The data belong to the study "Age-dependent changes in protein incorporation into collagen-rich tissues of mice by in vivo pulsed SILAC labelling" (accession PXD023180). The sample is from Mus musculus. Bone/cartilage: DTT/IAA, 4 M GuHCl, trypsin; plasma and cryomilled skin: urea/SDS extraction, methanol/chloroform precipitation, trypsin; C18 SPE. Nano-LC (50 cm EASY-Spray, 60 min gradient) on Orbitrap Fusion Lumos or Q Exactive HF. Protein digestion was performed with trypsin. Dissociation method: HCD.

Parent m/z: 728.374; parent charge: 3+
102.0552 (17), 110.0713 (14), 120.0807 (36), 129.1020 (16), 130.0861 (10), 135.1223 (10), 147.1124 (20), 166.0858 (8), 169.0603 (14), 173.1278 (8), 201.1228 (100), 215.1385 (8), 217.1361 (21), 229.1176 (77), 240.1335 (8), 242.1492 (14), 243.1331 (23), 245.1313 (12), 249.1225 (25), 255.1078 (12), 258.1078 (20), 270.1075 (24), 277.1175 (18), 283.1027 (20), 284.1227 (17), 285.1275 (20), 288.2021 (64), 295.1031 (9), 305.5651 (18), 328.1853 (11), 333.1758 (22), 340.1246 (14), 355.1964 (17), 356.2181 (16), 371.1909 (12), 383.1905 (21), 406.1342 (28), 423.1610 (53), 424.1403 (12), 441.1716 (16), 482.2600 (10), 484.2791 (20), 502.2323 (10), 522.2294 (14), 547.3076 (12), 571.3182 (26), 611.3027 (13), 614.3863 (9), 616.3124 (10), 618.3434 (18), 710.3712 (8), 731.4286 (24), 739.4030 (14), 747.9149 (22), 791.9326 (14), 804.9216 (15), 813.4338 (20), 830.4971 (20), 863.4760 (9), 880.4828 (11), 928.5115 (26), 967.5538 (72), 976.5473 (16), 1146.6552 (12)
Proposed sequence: EGNGTVMGAELR[+0.9840]HVLATLGEK [about even]
What each peak is: 147.1124 y(1) | 333.1758 y(3) | 547.3076 y(5) | 618.3434 y(6) | 731.4286 y(7) | 830.4971 y(8) | 967.5538 y(9) | 484.2791 y(9)^2 | 747.9149 y(14)^2 | 813.4338 y(15)^2 | 129.1020 y(1)-18 | 130.0861 y(1)-17 | 739.4030 y(14)-17^2 | 804.9216 y(15)-17^2 | 169.0603 b(2)-18 | 283.1027 b(3)-18 | 340.1246 b(4)-18 | 441.1716 b(5)-18 | 102.0552 a(1) | 258.1078 GAE internal | 371.1909 GAEL internal | 110.0713 imm. H